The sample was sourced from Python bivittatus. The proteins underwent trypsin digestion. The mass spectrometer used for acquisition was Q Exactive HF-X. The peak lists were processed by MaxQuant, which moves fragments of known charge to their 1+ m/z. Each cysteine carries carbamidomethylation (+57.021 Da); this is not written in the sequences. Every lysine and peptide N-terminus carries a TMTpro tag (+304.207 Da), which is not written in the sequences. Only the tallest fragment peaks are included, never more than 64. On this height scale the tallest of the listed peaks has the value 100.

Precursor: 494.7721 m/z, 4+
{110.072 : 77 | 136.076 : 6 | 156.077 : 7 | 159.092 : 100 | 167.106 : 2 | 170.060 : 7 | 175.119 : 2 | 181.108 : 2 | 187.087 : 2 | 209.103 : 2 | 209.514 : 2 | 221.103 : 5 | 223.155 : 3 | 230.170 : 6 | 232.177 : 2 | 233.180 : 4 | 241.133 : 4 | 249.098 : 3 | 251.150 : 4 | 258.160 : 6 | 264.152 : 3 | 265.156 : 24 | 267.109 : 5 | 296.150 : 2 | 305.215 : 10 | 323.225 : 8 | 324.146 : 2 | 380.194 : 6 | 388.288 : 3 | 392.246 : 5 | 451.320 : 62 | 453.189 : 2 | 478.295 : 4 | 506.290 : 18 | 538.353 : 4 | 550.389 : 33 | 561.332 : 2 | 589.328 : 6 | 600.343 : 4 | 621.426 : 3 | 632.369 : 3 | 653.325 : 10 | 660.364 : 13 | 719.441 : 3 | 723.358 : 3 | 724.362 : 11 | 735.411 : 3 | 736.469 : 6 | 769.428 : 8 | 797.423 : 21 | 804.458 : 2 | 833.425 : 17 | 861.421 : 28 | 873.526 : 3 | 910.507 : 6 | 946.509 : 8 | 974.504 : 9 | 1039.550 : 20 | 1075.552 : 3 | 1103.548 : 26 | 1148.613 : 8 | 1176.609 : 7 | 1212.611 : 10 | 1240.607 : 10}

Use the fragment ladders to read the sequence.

The precursor at m/z 494.7721, charge 4+, has a neutral mass of 1975.059 Da.

From the C-terminus, the y series, with water plus one proton (19.018) as its origin:
y1 451.320: +432.302 = K(+304.21)
y2 550.389: +99.069 = V
y3 736.469: +186.080 = W
y4 873.526: +137.057 = H
Delta mass, final y ion to intact peptide (MH+): 1102.54 = a gap, not read here

b series | from N-terminus | start H+ (1.007):
b1 392.246: +391.239 = S with the terminal +304.21
b2 506.290: +114.044 = N
b3 653.325: +147.035 = M(+15.99)
b4 724.362: +71.037 = A
b5 861.421: +137.059 = H
b6 974.504: +113.083 = L/I
b7 1103.548: +129.044 = E
b8 1240.607: +137.059 = H
From the last b ion to the whole peptide (MH+, less water): 717.45 = a gap, not read here

The matched peptide is SNM[Oxidation]AHIEHWVK, calculated mass 1975.059 Da. The ladders do not distinguish L from I.

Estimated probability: 99%
Peak identities: {"110.072": "immonium H", "159.092": "immonium W", "181.108": "internal-AH-CO", "209.103": "internal-AH", "223.155": "internal-HI-CO", "249.098": "internal-EH-H2O", "251.150": "internal-HI", "267.109": "internal-EH", "296.150": "internal-HW-CO", "305.215": "cleaved tag", "324.146": "internal-HW", "380.194": "internal-HIE", "392.246": "b1", "451.320": "y1", "453.189": "internal-EHW", "478.295": "a2", "506.290": "b2", "550.389": "y2", "589.328": "b3-CH4SO", "653.325": "b3", "660.364": "b4-CH4SO", "719.441": "y3-NH3", "724.362": "b4", "736.469": "y3", "797.423": "b5-CH4SO", "833.425": "a5", "861.421": "b5", "873.526": "y4", "910.507": "b6-CH4SO", "946.509": "a6", "974.504": "b6", "1039.550": "b7-CH4SO", "1075.552": "a7", "1103.548": "b7", "1176.609": "b8-CH4SO", "1212.611": "a8", "1240.607": "b8"}